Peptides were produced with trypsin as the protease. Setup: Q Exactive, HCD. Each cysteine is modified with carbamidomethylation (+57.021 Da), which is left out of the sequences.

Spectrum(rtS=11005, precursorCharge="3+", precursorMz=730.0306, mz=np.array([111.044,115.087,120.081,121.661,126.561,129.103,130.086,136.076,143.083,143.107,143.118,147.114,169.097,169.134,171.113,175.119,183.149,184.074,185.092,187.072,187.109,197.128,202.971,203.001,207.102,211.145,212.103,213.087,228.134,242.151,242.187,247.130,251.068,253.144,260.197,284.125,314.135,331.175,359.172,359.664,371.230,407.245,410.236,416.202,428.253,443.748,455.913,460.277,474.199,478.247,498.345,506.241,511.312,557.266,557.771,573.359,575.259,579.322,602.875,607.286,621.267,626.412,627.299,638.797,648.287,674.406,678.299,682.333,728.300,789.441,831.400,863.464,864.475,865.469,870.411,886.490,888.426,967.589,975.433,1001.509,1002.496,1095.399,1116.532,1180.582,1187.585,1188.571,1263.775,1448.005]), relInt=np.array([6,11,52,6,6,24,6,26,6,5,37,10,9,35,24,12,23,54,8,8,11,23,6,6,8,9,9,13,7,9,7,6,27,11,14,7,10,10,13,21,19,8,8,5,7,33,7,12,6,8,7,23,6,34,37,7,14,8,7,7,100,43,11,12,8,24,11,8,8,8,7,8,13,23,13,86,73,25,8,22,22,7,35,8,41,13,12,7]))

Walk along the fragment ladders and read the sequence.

Converting the precursor at m/z 730.0306 (3+) to neutral mass gives 2187.070 Da.

The y series is read from the C-terminus and starts from water plus a proton (19.018):
y1 147.114: +128.096 = K
y2 260.197: +113.083 = L/I
y4 460.277: +200.080 = a gap that could be A + E
y5 573.359: +113.082 = L/I
y6 674.406: +101.047 = T
y7 789.441: +115.035 = D
y8 886.490: +97.049 = P
y10 1116.532: +230.042 = a mass that would fit D + D
How far from the last y ion to MH+? 1071.55 = a gap, left open

For the b series, read from the N-terminus and start from a proton (1.007):
b(n) 212.103: +211.096 = a gap that could be N + P
b(n) 359.172: +147.069 = F
b(n) 506.241: +147.069 = F
b(n) 621.267: +115.026 = D
b(n) 831.400: +210.133 = a gap that could be L/I + P
b(n) 888.426: +57.026 = G
b(n) 1001.509: +113.083 = L/I
b(n) 1187.585: +186.076 = a gap that could be W, or A + D, or E + G

Joining the ladders at b 1001.509 and y 1116.532: 71.04 = A
Joining the ladders at b 1187.585 and y 1116.532: 115.03 = D
Joining the ladders at b 1187.585 and y 886.490: 115.01 = D

Combined: [211.096]FFD[210.133]GLADDPDTL[200.080]LK. These steps give only the mass of each gap. L = Leu or Ile.

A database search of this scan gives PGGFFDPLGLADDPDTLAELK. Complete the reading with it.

211.096: PGG, 211.096 by calculation
210.133: PL, 210.137 by calculation
200.080: AE, 200.080 by calculation
Its calculated mass is 2187.074 Da, and the precursor gives 2187.070.

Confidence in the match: 0.99
Assigned peaks: immonium F 120.081, y(1)-H2O 129.103, y(1)-NH3 130.086, y(1) 147.114, b(3) 212.103, int(GLA) 242.151, y(2)-H2O 242.187, y(2) 260.197, int(PDT) 314.135, a(4) 331.175, b(4) 359.172, y(3)-H2O 371.230, y(8) 2+ 443.748, y(4) 460.277, a(5) 478.247, b(5) 506.241, y(5) 573.359, b(6) 621.267, int(PDTLAE) 627.299, y(6) 674.406, y(7) 789.441, b(8) 831.400, b(9)-H2O 870.411, y(8) 886.490, b(9) 888.426, b(10) 1001.509, y(10) 1116.532, b(12) 1187.585